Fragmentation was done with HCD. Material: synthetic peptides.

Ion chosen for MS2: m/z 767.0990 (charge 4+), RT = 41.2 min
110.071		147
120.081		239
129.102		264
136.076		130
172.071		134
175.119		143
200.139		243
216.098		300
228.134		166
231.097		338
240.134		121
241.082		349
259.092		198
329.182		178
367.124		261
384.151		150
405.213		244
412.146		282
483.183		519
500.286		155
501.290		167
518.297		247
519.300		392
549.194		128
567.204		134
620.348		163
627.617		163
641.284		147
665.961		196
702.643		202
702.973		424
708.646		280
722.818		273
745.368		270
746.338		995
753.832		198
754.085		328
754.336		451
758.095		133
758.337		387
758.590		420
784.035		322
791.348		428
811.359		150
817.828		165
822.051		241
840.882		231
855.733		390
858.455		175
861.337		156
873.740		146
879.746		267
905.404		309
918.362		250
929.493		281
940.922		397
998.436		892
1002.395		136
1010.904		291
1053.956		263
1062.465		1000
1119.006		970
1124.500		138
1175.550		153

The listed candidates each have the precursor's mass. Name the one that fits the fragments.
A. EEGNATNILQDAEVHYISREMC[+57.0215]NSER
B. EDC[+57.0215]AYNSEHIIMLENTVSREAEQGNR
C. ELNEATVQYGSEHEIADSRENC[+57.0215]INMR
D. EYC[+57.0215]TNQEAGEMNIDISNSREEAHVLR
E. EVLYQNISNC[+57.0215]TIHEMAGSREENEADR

A, i.e. EEGNATNILQDAEVHYISREMC[+57.0215]NSER. How many b and y ions does each candidate match? 19 for A, 3 for B, 1 for C, 1 for D and 1 for E.

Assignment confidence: firm
Fragment matches: imm. H = 110.071; imm. Y = 136.076; internal-GN = 172.071; y1 = 175.119; internal-NI-CO = 200.139; internal-TN = 216.098; internal-NI = 228.134; a2 = 231.097; b2-H2O = 241.082; b2 = 259.092; internal-TNI = 329.182; b4-H2O = 412.146; b5-H2O = 483.183; y15^3+ = 627.617; y10^2+ = 641.284; y16^3+ = 665.961; y17^3+ = 708.646; y11^2+ = 722.818; y18^3+ = 746.338; y19^3+ = 784.035; y12^2+ = 791.348; b8-H2O = 811.359; y20^3+ = 822.051; y13^2+ = 840.882; y21^3+ = 855.733; y14^2+ = 905.404; y15^2+ = 940.922; y16^2+ = 998.436; y17-NH3^2+ = 1053.956; y17^2+ = 1062.465; y18^2+ = 1119.006; y19^2+ = 1175.550